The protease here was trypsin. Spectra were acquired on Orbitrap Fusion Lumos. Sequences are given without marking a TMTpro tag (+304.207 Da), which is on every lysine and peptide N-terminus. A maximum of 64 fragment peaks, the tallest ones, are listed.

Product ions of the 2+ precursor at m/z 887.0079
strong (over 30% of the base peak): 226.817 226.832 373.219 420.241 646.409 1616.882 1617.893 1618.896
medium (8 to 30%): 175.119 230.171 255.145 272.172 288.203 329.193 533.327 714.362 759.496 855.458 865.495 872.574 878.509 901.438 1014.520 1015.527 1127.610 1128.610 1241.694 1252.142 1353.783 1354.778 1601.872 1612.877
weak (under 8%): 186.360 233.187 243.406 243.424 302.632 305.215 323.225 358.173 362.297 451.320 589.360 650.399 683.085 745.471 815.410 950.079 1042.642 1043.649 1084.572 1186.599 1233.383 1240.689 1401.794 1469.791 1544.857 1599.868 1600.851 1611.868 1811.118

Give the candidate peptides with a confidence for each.
1) DILIISTPQDTPR | almost certain, 99%

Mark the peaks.
373.22 -> y3, 646.41 -> b3, 420.24 -> b1, 759.50 -> b4, 533.33 -> b2, 1015.53 -> y9 isotope, 901.44 -> y8, 1014.52 -> y9, 255.15 -> y2-NH3, 272.17 -> y2, 1127.61 -> y10, 872.57 -> b5, 1353.78 -> y12, 175.12 -> y1, 1240.69 -> y11, 305.22 -> tag ion, 1043.65 -> b7-H2O isotope, 1042.64 -> b7-H2O

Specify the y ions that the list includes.
y1, y2, y3, y8, y9, y10, y11 and y12.

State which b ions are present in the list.
b1, b2, b3, b4 and b5.

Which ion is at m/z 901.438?
The m/z 901.438 peak is y8, meaning the last 8 residues (STPQDTPR), charge 1+.

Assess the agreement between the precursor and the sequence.
Calc. m/z 887.0075, error +0.4 ppm.